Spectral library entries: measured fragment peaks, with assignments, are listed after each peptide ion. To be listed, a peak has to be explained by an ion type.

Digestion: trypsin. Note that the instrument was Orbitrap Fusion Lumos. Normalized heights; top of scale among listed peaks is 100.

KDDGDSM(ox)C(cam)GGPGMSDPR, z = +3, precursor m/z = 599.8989
133.042 4 imm(C(cam))
155.081 5 internal GP
175.118 8 y1
255.144 2 y2-NH3
272.171 100 y2
275.079 2 internal C(cam)GG
359.153 2 b3
374.134 4 b7-H2O^2
474.232 2 y4
488.179 14 internal PGMSD
531.205 5 b5
605.271 3 y5
618.237 4 b6
662.287 6 y6
701.275 3 b7-CH4SO
759.348 18 y7
765.273 3 b7
816.369 8 y8
873.392 3 y9
975.346 2 b10-CH4SO
1033.404 2 y10
1039.333 3 b10
Probability: 0.99

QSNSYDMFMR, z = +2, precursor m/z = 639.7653
101.071 13 a1
120.081 10 imm(F)
136.076 14 imm(Y)
175.119 30 y1
188.102 10 a2
198.087 22 b2-H2O
199.071 12 b2-NH3
202.082 7 internal SN
216.098 9 b2
289.135 9 y2-NH3
306.159 19 y2
312.129 8 b3-H2O
313.112 8 b3-NH3
400.145 18 b4-NH3
436.200 10 y3-NH3
453.227 30 y3
584.267 84 y4
677.251 15 b6-H2O
699.293 100 y5
862.357 24 y6
949.387 61 y7
1046.403 14 y8-NH3
1063.430 62 y8
1132.446 10 y9-H2O
1150.465 25 y9
Probability: 0.99

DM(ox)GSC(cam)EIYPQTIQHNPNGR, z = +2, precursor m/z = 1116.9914
226.117 3 internal PQ
263.070 6 b2
290.080 5 internal C(cam)E
320.091 3 b3
327.167 2 internal PQT
343.124 4 b4-CH4SO
389.109 2 b4-H2O
403.166 5 internal C(cam)EI
407.122 3 b4
434.132 3 internal GSC(cam)E
443.235 26 y4
540.253 4 y5-NH3
557.278 16 y5
631.327 2 y11^2
631.823 3 y11^2 13C
632.198 8 b6-CH4SO
678.182 5 b6-H2O
694.336 8 y6
696.199 7 b6
705.365 2 internal PQTIQH
781.286 3 a7
791.263 2 b7-H2O
809.281 5 b7
822.396 17 y7
935.476 8 y8
1036.526 8 y9
1084.984 2 precursor-CH4SO^2
1164.591 6 y10
1261.636 100 y11
1424.698 39 y12
1537.773 7 y13
Probability: 0.99

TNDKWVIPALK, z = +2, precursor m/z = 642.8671
129.102 39 y1-H2O
130.086 19 y1-NH3
147.113 30 y1
216.097 11 b2
260.196 16 y2
282.180 20 internal IPA
331.126 11 b3
428.286 100 y4
541.369 16 y5
640.439 19 y6
645.297 16 b5
744.367 17 b6
826.516 42 y7
857.448 25 b7
1025.535 13 b9
Probability: 0.99